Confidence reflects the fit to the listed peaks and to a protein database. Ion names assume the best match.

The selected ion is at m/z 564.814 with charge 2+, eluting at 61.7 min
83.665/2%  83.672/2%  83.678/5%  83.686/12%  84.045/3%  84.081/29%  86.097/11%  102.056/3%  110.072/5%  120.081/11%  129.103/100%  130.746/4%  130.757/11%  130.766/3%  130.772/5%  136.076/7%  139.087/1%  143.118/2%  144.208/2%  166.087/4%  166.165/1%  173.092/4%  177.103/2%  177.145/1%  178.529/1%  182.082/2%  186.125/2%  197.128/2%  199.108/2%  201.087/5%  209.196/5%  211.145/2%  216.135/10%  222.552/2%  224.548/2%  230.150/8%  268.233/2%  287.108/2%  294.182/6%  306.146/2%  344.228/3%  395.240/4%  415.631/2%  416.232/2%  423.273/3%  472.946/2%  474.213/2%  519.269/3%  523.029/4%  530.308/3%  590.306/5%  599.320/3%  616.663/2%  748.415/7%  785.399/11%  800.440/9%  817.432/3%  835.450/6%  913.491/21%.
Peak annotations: 84.081 = Imm-K-17, 913.491 = y7, 785.399 = y6, 120.081 = Imm-F, 216.135 = b2, 294.182 = y2, 835.450 = b7, 166.087 = y1, 817.432 = b7-18, 530.308 = b4, 344.228 = b3, 599.320 = y5, 519.269 = internal KWGF, 199.108 = b2-17, 306.146 = internal GFT
Shortlist:
#1 SKKWGFTKF - high, 98%
Chemical formula: C56H81N13O12
Calculated monoisotopic mass: 1127.6128 Da
Matched intensity: 31%
Bonds covered: 5 of 8
Order taken from the database: S1-K2, G5-T7

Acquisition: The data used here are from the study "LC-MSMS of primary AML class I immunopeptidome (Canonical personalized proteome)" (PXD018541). The sample was obtained from Homo sapiens. The sample: material: leukemic blasts; clinical group: acute myeloid leukemia; extract: MHC class I peptides. Enzyme field: none; sample not digested. Instrument | Q Exactive HF.